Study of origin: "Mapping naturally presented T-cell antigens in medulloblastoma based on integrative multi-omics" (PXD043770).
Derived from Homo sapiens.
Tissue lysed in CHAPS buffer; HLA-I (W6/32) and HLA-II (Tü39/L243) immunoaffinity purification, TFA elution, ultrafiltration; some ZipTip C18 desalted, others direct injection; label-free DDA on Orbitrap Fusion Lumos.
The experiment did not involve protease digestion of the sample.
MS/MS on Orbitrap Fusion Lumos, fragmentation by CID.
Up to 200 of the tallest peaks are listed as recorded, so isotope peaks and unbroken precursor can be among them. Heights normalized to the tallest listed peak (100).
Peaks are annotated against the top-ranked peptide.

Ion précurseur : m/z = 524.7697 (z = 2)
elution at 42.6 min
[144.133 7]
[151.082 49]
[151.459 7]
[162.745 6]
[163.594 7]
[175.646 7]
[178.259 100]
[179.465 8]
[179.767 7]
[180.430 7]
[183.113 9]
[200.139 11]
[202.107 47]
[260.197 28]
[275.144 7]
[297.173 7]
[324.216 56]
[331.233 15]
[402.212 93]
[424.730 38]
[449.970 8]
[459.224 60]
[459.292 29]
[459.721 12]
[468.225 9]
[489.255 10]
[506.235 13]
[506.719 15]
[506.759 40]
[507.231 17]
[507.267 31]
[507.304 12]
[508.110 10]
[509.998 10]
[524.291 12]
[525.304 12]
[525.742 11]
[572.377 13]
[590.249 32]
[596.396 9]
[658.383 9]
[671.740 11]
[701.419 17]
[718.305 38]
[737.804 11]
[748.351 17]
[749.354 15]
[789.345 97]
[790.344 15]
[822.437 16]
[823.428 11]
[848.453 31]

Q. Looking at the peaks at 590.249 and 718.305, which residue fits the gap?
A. gap=128.056; residue=glutamine (Q); residue mass=128.059

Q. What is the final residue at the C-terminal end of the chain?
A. Leucine or isoleucine, i.e. L/I.

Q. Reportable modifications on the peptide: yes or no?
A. Yes, it is modified: oxidation on M3.

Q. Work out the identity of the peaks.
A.
260.20	y_2
331.23	y_3
459.29	y_4
572.38	y_5
701.42	y_6
848.45	y_7
424.73	y_7²⁺
489.26	y_8²⁺
590.25	b_5
718.31	b_6
789.35	b_7
459.22	b_8²⁺
790.34	b_7+i

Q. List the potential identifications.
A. AEM(ox)ELQAKL
Certainty: 0.99